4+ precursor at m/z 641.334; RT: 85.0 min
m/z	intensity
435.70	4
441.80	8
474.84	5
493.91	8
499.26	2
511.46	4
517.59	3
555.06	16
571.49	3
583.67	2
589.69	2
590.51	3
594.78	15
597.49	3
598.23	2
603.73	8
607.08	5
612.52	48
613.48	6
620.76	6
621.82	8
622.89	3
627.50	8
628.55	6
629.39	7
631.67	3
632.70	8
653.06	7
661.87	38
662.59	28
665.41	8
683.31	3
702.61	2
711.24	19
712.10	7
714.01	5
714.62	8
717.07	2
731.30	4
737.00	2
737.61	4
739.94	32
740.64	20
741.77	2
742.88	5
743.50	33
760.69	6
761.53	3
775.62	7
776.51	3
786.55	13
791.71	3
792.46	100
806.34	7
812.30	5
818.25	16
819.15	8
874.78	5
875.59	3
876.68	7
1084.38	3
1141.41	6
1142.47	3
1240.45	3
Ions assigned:
661.87	y12++
711.24	y13++
739.94	y14++
775.62	y15++
876.68	y17++
743.50	y21+++
792.46	y22+++
1084.38	b10
1141.41	b11
1240.45	b12
620.76	b12++
555.06	y10++ or y5
612.52	y11++ or b12-NH3++
627.50	y18+++ or b18+++
1142.47	b11 13C
Top hit: GMFSFLKDSAGVVDSPKLQAHAEK
Confidence in the match: 0.99
Other possibilities: none found
Modified residues: none | Intensity explained: 53% | Cleavages seen: 7 of 23 | Observed mass: 2561.307 Da | Residues whose order the peaks leave open: G1-M2, S4-K7, D8-S9, V13-K24

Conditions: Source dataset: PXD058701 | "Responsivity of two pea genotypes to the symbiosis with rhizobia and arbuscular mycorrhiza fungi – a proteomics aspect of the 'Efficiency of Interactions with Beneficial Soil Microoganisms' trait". The sample originates from Lathyrus oleraceus. Roots ground frozen, phenol extraction with methanol/ammonium acetate precipitation, TCEP/iodoacetamide, trypsin digestion, C18 stage-tip cleanup; label-free nanoLC (PepMap C18) DDA on LTQ-Orbitrap XL. Conditions of this sample: strain: k-3358 (low responsive); material: root; treatment: non-inoculated control; time: 4 weeks growth; medium: non-sterile soil. Digestion of the proteins employed trypsin. Fragmentation type: CID. Fragment m/z values are accurate only to about 0.5.